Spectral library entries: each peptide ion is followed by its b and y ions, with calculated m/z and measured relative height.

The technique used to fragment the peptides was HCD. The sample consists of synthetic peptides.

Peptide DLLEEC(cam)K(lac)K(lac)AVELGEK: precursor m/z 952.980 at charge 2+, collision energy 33
147.113 398 y1
229.118 998 b2
276.155 97 y2
333.177 818 y3
342.202 465 b3
446.261 530 y4
471.245 141 b4
575.304 863 y5
600.288 121 b5
674.372 639 y6
745.409 999 y7
945.525 867 y8
1145.641 378 y9

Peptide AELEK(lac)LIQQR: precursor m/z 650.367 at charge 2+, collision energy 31
175.119 588 y1
201.087 999 b2
303.178 376 y2
314.171 350 b3
322.169 7 b5++
429.264 86 y6++
431.236 908 y3
443.214 142 b4
493.785 58 y7++
499.282 16 b8++
544.320 874 y4
550.327 57 y8++
643.330 142 b5
657.404 920 y5
756.414 82 b6
857.520 959 y6
869.498 11 b7
986.563 533 y7
1099.647 329 y8

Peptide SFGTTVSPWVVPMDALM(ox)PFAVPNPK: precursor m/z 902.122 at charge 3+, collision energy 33
147.113 139 y1
228.134 108 y4++
235.108 65 b2
244.166 448 y2
358.208 65 y3
435.248 123 y8++
455.261 999 y4
508.765 48 y9++
554.330 117 y5
625.367 136 y6
680.325 55 b7
772.435 100 y7
869.488 725 y8
1016.523 135 y9
1062.526 60 b10
1161.594 54 b11
1315.672 47 y12

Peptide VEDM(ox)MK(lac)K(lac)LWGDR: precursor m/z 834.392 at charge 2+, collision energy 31
175.119 782 y1
229.118 470 b2
290.146 141 y2
344.145 292 b3
347.167 999 y3
491.181 194 b4
523.785 13 y7++
533.247 993 y4
568.272 29 b8++
622.221 68 b5
646.331 652 y5
662.823 8 y9++
720.336 11 y10++
822.337 110 b6
846.447 911 y6
1022.453 33 b7
1046.563 456 y7
1135.537 27 b8
1177.603 439 y8
1324.639 4 y9
1439.666 117 y10
1568.708 16 y11

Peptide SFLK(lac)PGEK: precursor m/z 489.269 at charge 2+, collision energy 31
147.113 134 y1
215.618 5 y4++
235.108 270 b2
315.676 10 y5++
333.177 53 y3
348.192 35 b3
372.219 72 y6++
430.230 999 y4
445.753 24 y7++
548.308 9 b4
630.346 287 y5
645.361 6 b5
743.430 347 y6
831.425 3 b7
890.498 11 y7

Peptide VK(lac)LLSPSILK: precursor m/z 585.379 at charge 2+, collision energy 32
147.113 247 y1
260.197 141 y2
300.192 999 b2
373.281 39 y3
413.276 347 b3
460.313 310 y4
526.360 28 b4
535.845 100 y9++
557.366 203 y5
613.392 48 b5
644.398 462 y6
710.445 12 b6
757.482 528 y7
797.477 8 b7
870.566 833 y8
1023.645 8 b9
1070.682 78 y9

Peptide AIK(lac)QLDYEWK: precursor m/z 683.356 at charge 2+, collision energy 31
147.113 761 y1
185.128 387 b2
333.192 840 y2
385.245 999 b3
462.235 181 y3
491.237 8 y7++
513.303 143 b4
591.295 344 y8++
625.298 494 y4
647.838 18 y9++
740.325 314 y5
853.409 783 y6
904.477 24 b7
981.468 519 y7
1033.520 96 b8
1181.584 487 y8

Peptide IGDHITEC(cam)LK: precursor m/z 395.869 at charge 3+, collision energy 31
147.113 821 y1
171.113 19 b2
212.103 75 b4++
260.197 128 y2
275.139 84 y4++
286.140 47 b3
382.205 67 y6++
383.690 6 b7++
420.228 127 y3
423.199 224 b4
450.734 423 y7++
508.247 68 y8++
520.247 29 b9++
536.283 83 b5
536.758 999 y9++
549.270 121 y4
650.318 698 y5
763.402 280 y6
900.461 45 y7
926.404 64 b8